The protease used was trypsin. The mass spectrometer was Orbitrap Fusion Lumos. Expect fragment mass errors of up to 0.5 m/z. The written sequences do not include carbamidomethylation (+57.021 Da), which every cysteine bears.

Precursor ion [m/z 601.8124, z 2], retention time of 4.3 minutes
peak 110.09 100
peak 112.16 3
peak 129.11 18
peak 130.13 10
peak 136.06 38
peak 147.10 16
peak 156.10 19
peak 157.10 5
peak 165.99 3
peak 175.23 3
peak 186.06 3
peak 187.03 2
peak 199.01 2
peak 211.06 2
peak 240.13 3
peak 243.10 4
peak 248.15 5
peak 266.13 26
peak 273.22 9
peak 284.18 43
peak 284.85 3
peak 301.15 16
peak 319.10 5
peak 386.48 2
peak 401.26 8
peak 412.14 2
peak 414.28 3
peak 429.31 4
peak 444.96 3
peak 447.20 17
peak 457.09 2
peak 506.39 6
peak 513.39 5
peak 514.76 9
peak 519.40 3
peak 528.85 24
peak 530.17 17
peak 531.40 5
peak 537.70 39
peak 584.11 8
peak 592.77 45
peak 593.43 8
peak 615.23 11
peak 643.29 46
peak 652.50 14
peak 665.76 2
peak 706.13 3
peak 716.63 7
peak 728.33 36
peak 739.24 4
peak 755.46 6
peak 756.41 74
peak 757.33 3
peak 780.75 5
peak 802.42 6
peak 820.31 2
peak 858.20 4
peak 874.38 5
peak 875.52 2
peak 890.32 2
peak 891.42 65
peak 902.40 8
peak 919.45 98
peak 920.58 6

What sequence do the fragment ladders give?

The precursor at m/z 601.8124 with charge 2+ has a neutral mass of 1201.610 Da.

y fragments, read from the C-terminus, starting with one water and one proton (19.018):
y1 147.10: +128.08 = K/Q
y2 284.18: +137.08 = H
y3 447.20: +163.02 = Y
y 802.42: +355.22 = an unresolved gap
From the end of the y ladder to the whole peptide (MH+): 400.20 = an unresolved gap

b series, reading in from the N-terminus, initial value a proton (1.007):
b 401.26: +400.25 = an unresolved gap
b 530.17: +128.91 = E
b 643.29: +113.12 = L/I
b 756.41: +113.12 = L/I
b 919.45: +163.04 = Y
How far from the last b ion to MH+ minus water? 265.16 = a gap consistent with H + K/Q

Reading, N- to C-terminus: [400.25 Da]ELLYH(K/Q) (unresolved stretches are given as masses). L stands for leucine or isoleucine, which have the same mass.

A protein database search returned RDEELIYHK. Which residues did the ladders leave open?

RDE weighs 400.171, for the gap of 400.25.
Whole peptide: calculated 1201.609 Da, measured 1201.610.

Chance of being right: 0.99
Fragment matches:
imm(H): 110.09
a1+ or y1-H2O+: 129.11
imm(Y): 136.06
y1+: 147.10
y2-H2O+: 266.13
y2+: 284.18
b3+: 401.26
y3-H2O+: 429.31
y3+: 447.20
y8-H2O++: 514.76
b8++: 528.85
b4+: 530.17
p-H2O++: 592.77
a5+: 615.23
b5+: 643.29
b6+: 756.41
b6+ isotope: 757.33
y6+: 802.42
b7-NH3+: 902.40
b7+: 919.45
b7+ isotope: 920.58